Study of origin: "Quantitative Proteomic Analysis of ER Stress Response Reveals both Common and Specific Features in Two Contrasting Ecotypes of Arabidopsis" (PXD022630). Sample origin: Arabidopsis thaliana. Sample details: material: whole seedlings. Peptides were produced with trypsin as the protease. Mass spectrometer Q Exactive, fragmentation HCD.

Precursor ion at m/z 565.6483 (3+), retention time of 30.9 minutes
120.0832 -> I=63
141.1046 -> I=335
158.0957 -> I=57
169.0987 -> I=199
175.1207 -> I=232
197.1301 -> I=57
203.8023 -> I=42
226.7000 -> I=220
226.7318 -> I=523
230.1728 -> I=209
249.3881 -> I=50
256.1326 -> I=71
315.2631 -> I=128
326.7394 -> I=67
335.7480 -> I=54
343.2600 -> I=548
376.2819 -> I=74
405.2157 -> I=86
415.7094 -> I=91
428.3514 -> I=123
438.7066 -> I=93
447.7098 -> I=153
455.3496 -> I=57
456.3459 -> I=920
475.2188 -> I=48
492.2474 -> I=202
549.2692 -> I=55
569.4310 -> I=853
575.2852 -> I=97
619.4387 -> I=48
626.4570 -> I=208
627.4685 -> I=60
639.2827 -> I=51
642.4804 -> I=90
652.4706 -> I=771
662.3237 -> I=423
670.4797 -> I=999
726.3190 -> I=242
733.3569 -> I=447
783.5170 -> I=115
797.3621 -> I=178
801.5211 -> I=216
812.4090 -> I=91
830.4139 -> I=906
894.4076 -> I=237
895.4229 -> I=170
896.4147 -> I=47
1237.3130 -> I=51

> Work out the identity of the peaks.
{"141.1046": "int(PA-CO)", "158.0957": "y1-NH3", "169.0987": "int(PA)", "175.1207": "y1", "230.1728": "intact tag", "256.1326": "int(PAS)", "315.2631": "a1", "343.2600": "b1", "405.2157": "y3", "415.7094": "y8-CH4SO++", "428.3514": "a2", "438.7066": "y8-H2O++", "447.7098": "y8++", "456.3459": "b2", "475.2188": "y4-NH3", "492.2474": "y4", "569.4310": "b3", "575.2852": "y5-CH4SO", "639.2827": "y5", "642.4804": "a4", "652.4706": "b4-H2O", "662.3237": "y6-CH4SO", "670.4797": "b4", "726.3190": "y6", "733.3569": "y7-CH4SO", "783.5170": "b5-H2O", "797.3621": "y7", "801.5211": "b5", "830.4139": "y8-CH4SO", "894.4076": "y8", "895.4229": "y8 M+1", "896.4147": "y8 M+2"}

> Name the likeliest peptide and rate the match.
[+229.1629]-LIITMPASM[+15.9949]STER 99%